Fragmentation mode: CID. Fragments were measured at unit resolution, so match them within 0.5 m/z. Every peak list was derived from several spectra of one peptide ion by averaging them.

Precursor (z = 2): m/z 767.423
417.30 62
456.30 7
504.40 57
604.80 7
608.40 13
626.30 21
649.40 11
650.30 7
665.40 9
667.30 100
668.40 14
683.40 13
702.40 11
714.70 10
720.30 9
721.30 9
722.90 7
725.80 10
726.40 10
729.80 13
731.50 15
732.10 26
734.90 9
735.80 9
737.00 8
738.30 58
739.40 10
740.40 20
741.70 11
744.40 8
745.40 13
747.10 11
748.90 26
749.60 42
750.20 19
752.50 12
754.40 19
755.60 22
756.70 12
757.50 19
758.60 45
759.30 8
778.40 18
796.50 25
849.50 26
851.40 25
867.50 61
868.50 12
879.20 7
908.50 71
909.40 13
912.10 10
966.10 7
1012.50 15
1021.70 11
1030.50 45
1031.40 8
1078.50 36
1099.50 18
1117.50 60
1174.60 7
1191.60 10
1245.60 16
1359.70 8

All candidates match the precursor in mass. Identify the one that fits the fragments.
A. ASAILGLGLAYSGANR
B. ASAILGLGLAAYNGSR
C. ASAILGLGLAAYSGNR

Answer: A
Series b and y, matched ions: 20 for A, 14 for B and 15 for C.

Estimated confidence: 99%
Fragment matches:
417.30: y4
504.40: y5
667.30: y6
738.30: y7
851.40: y8
908.50: y9
1078.50: y11
1191.60: y12
732.10: y15(2+)
456.30: b5
626.30: b7
683.40: b8
796.50: b9
867.50: b10
1030.50: b11
1117.50: b12
1245.60: b14
1359.70: b15
720.30: y7-H2O
722.90: y15-H2O(2+)
608.40: b7-H2O
665.40: b8-H2O
778.40: b9-H2O
849.50: b10-H2O
1012.50: b11-H2O
1099.50: b12-H2O
758.60: precursor-H2O(2+)
668.40: y6+i
739.40: y7+i
868.50: b10+i
909.40: y9+i
1031.40: b11+i